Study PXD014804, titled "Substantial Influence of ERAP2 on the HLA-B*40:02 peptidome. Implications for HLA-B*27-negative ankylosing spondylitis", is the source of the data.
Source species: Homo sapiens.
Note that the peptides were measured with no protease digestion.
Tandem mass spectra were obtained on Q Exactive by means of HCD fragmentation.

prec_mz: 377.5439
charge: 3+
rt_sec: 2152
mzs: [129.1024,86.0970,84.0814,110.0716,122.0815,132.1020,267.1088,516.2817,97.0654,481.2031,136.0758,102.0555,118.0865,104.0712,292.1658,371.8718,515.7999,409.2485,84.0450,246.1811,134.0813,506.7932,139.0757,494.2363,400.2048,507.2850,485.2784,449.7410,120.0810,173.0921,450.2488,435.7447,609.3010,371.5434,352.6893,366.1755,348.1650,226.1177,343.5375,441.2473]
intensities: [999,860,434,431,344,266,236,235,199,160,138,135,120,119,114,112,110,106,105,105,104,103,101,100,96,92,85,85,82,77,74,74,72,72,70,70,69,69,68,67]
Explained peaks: 118.09 = y1 +V; 246.18 = y2 +K; 409.25 = y3 +Y; 267.11 = b2 +HE; 366.18 = b3 +V; 481.20 = b4 +D; 609.30 = b5 +K; 348.17 = b3-H2O; 352.69 = b6-H2O(2+); 371.54 = precursor-H2O(3+); 371.87 = precursor-NH3(3+); 84.05 = imm(E-H2O); 84.08 = imm(K-NH3); 86.10 = imm(L/I); 102.06 = imm(E); 110.07 = imm(H); 136.08 = imm(Y)
Top hit: HEVDKLYKV, 0.99
Mods: none
Formula: C52H83N13O15
Precursor error: -2.9 ppm
Explained intensity: 47%
Bonds covered: 7 of 8
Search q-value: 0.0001
Source protein: Vacuolar protein sorting-associated protein 33B (VPS33B, Q9H267)
Taxon: Homo sapiens